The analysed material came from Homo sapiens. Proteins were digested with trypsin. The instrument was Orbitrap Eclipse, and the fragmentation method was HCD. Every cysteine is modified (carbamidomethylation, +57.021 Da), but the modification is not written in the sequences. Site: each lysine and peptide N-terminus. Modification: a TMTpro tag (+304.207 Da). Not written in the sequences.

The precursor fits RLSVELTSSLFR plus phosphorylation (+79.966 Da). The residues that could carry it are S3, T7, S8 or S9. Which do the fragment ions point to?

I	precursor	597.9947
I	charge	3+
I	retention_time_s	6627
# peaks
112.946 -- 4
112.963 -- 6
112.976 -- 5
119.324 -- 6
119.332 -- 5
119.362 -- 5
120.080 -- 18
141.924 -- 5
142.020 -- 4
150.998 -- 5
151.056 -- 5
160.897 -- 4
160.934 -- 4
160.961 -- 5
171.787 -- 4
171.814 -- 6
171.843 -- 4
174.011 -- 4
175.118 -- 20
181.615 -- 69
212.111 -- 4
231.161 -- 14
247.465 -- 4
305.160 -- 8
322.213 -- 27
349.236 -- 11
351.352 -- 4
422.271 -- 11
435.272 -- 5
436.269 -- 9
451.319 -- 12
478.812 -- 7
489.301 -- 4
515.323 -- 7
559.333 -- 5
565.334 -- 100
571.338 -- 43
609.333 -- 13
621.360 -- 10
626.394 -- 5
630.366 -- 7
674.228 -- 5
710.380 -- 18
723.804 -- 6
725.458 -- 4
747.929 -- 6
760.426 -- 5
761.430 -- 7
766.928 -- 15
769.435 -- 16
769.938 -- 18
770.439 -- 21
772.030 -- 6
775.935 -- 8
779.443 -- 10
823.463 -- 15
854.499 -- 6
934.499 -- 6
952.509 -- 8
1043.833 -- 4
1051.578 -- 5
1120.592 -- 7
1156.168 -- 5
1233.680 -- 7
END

The modified residue is S3: RLS[+79.9663]VELTSSLFR. It is S3, and not T7, that fits y6 at 710.380, y7 at 823.463 and y8 at 952.509. S3, not S8, is consistent with y5 at 609.333, y6 at 710.380 and y7 at 823.463. y5 at 609.333, y6 at 710.380 and y7 at 823.463: consistent with S3, not with S9.

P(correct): 0.99
Assigned peaks: 120.080 -> F immonium; 175.118 -> y1; 231.161 -> b1^2+; 305.160 -> y2-NH3; 322.213 -> b3-H3PO4^2+; 435.272 -> y3; 436.269 -> b5-H3PO4^2+; 565.334 -> parent-H3PO4^3+; 609.333 -> y5; 630.366 -> b9-H3PO4^2+; 710.380 -> y6; 823.463 -> y7; 934.499 -> y8-H2O; 952.509 -> y8; 1051.578 -> y9; 1120.592 -> y10-H3PO4; 1233.680 -> y11-H3PO4